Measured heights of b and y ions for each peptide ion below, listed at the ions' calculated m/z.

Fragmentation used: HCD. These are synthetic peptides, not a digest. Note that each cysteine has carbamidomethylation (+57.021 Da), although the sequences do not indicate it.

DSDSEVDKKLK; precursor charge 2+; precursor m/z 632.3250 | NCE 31
Mz=147.113, i=41, label=y1
Mz=203.066, i=30, label=b2
Mz=260.197, i=39, label=y2
Mz=318.093, i=24, label=b3
Mz=388.292, i=14, label=y3
Mz=405.125, i=14, label=b4
Mz=473.782, i=64, label=y8 2+
Mz=516.387, i=32, label=y4
Mz=531.295, i=59, label=y9 2+
Mz=534.168, i=21, label=b5
Mz=559.272, i=25, label=b10 2+
Mz=574.812, i=100, label=y10 2+
Mz=631.414, i=30, label=y5
Mz=730.482, i=48, label=y6
Mz=748.263, i=14, label=b7
Mz=859.525, i=18, label=y7
Mz=946.557, i=30, label=y8
Mz=1004.453, i=32, label=b9
Mz=1061.584, i=12, label=y9
Mz=1117.537, i=27, label=b10

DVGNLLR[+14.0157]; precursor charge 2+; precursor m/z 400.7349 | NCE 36
Mz=189.135, i=47, label=y1
Mz=215.103, i=14, label=b2
Mz=272.124, i=1, label=b3
Mz=302.219, i=14, label=y2
Mz=415.303, i=11, label=y3
Mz=529.346, i=9, label=y4
Mz=586.367, i=100, label=y5

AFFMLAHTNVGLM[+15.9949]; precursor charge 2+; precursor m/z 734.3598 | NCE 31
Mz=166.053, i=100, label=y1
Mz=219.113, i=17, label=b2
Mz=279.137, i=18, label=y2
Mz=336.159, i=16, label=y3
Mz=366.181, i=16, label=b3
Mz=435.227, i=6, label=y4
Mz=497.222, i=3, label=b4
Mz=610.306, i=2, label=b5
Mz=650.318, i=2, label=y6
Mz=681.343, i=2, label=b6
Mz=787.377, i=3, label=y7
Mz=818.402, i=5, label=b7
Mz=858.414, i=5, label=y8
Mz=919.449, i=5, label=b8
Mz=971.498, i=8, label=y9
Mz=1033.492, i=7, label=b9
Mz=1102.538, i=4, label=y10
Mz=1132.561, i=12, label=b10
Mz=1189.582, i=15, label=b11
Mz=1249.607, i=4, label=y11
Mz=1302.666, i=8, label=b12

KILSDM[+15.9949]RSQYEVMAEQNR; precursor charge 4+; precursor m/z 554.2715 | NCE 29
Mz=175.119, i=13, label=y1
Mz=242.186, i=4, label=b2
Mz=273.635, i=3, label=y4 2+
Mz=289.162, i=7, label=y2
Mz=309.154, i=6, label=y5 2+
Mz=355.270, i=3, label=b3
Mz=374.674, i=7, label=y6 2+
Mz=417.220, i=28, label=y3
Mz=474.253, i=3, label=b8 2+
Mz=538.282, i=29, label=b9 2+
Mz=546.263, i=46, label=y4
Mz=557.329, i=3, label=b5
Mz=617.300, i=90, label=y5
Mz=619.814, i=31, label=b10 2+
Mz=684.335, i=100, label=b11 2+
Mz=733.869, i=72, label=b12 2+
Mz=748.341, i=37, label=y6
Mz=799.389, i=15, label=b13 2+
Mz=834.908, i=6, label=b14 2+
Mz=847.409, i=9, label=y7

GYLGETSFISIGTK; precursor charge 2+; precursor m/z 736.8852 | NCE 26
Mz=147.113, i=4, label=y1
Mz=221.092, i=45, label=b2
Mz=248.160, i=3, label=y2
Mz=305.182, i=50, label=y3
Mz=334.176, i=18, label=b3
Mz=391.198, i=8, label=b4
Mz=418.266, i=11, label=y4
Mz=505.298, i=21, label=y5
Mz=520.240, i=5, label=b5
Mz=618.382, i=13, label=y6
Mz=621.288, i=5, label=b6
Mz=626.843, i=19, label=y12 2+
Mz=765.451, i=13, label=y7
Mz=852.483, i=35, label=y8
Mz=855.388, i=2, label=b8
Mz=953.530, i=52, label=y9
Mz=968.472, i=2, label=b9
Mz=1055.504, i=2, label=b10
Mz=1082.573, i=20, label=y10
Mz=1139.594, i=100, label=y11
Mz=1168.589, i=4, label=b11
Mz=1252.678, i=16, label=y12

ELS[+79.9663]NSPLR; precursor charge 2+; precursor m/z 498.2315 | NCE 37
Mz=175.119, i=78, label=y1
Mz=243.134, i=5, label=b2
Mz=288.203, i=26, label=y2
Mz=385.256, i=100, label=y3
Mz=472.288, i=73, label=y4
Mz=586.331, i=26, label=y5
Mz=753.329, i=6, label=y6